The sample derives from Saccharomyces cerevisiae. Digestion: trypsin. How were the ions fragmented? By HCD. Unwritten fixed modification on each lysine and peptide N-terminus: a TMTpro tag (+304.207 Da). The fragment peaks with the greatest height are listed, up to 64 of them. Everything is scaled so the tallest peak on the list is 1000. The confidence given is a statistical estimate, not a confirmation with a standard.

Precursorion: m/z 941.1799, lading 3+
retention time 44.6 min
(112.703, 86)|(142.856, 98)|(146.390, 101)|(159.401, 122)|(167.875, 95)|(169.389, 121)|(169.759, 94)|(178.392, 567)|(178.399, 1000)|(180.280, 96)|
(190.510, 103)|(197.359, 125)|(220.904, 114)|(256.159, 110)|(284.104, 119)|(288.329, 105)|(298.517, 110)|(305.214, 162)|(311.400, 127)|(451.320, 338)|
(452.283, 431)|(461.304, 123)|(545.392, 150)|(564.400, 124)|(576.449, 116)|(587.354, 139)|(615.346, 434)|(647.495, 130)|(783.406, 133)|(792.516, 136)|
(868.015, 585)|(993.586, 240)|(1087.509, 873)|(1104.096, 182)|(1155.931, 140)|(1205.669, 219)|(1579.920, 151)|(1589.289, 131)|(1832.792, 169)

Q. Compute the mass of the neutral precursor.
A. In daltons, 2820.518, from (m/z − 1.00728) × 3.

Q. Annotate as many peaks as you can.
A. 305.214 (whole tag), 451.320 (y1+), 452.283 (b1+), 564.400 (y2+), 587.354 (a2+), 615.346 (b2+), 792.516 (y4+), 868.015 (y10++), 993.586 (y6+), 1087.509 (b6+), 1104.096 (y14++), 1205.669 (y8+)

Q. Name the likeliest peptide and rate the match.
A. FYPEMDPKPDSNVEIK
Confidence: confident, 99%

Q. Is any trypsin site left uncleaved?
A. No, none.

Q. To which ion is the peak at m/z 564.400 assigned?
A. The ion observed at m/z 564.400 is y2+. It represents the last 2 residues (IK), charge 1+.